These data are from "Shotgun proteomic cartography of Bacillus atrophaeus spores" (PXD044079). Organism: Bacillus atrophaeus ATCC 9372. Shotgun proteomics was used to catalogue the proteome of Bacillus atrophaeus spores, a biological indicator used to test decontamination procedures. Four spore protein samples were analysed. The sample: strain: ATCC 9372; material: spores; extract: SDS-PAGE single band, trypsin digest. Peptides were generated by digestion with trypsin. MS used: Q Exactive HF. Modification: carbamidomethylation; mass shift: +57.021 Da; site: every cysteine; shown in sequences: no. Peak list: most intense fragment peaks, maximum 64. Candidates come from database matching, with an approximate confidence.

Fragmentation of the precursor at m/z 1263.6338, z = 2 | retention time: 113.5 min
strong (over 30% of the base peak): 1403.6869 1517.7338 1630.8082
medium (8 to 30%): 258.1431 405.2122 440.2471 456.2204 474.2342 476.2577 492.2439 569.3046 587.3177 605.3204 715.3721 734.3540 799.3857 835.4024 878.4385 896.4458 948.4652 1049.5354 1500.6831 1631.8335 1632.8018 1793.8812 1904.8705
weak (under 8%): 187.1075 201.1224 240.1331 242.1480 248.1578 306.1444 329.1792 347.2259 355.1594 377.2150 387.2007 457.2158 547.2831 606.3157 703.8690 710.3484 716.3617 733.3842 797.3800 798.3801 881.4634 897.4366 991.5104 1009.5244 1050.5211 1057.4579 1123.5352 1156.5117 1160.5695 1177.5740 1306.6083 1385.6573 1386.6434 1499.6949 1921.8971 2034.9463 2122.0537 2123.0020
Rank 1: SVAFSLQYLNPEQTLTEEEVTK - 99%
Elemental formula: C112H176N26O40; Monoisotopic mass: 2525.2537 Da; Precursor mass error: -0.3 ppm; Explained intensity: 72%; Source protein: Phenylalanine--tRNA ligase beta subunit (pheT, A0ABM5LZQ7); Location: 764-785; Protein's organism: Bacillus atrophaeus; Stretches of unproven order: S1-V2, P11-E12, T14-L15, T21-K22
Peak identities: [(1403.6869, "y12"), (1517.7338, "y13"), (1630.8082, "y14"), (1793.8812, "y15"), (835.4024, "y7"), (878.4385, "b8-H2O"), (605.3204, "b6"), (258.1431, "b3"), (1049.5354, "y9"), (587.3177, "b6-H2O"), (734.3540, "y6"), (405.2122, "b4"), (896.4458, "b8"), (1500.6831, "y13-NH3"), (492.2439, "b5"), (474.2342, "b5-H2O"), (715.3721, "b7-H2O"), (897.4366, "y15++"), (1385.6573, "y12-H2O"), (248.1578, "y2"), (1177.5740, "y10"), (242.1480, "internal-LQ"), (355.1594, "internal-PEQ"), (1386.6434, "y12-NH3"), (2122.0537, "y18"), (187.1075, "b2"), (733.3842, "b7"), (1160.5695, "y10-NH3"), (1009.5244, "b9"), (387.2007, "b4-H2O"), (347.2259, "y3"), (329.1792, "internal-SLQ"), (306.1444, "internal-AFS"), (1499.6949, "y13-H2O"), (716.3617, "b7-NH3"), (201.1224, "internal-SL"), (377.2150, "a4"), (240.1331, "b3-H2O"), (991.5104, "b9-H2O")]